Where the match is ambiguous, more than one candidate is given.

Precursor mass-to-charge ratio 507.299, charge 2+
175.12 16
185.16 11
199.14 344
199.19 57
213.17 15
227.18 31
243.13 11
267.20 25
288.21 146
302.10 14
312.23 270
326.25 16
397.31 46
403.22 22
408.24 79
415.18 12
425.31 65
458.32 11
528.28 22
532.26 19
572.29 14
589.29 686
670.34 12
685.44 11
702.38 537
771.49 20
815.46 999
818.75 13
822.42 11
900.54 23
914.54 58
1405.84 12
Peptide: VVLIGEDLR (prob. 99%)
Modified residues: none
Share of listed intensity explained: 91%
Backbone bonds with an ion: 8 of 8
Order not shown by the fragments: none
Marked peaks:
175.12,y1
199.14,b2
227.18,int LI
288.21,y2
302.10,int GED
312.23,b3
326.25,int VLI
403.22,y3
408.24,y7^2
415.18,int IGED
425.31,b4
532.26,y4
589.29,y5
702.38,y6
815.46,y7
914.54,y8

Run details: Organism: Klebsiella pneumoniae subsp. pneumoniae KP5-1. Digestion was done with trypsin. These spectra were measured on TripleTOF 5600.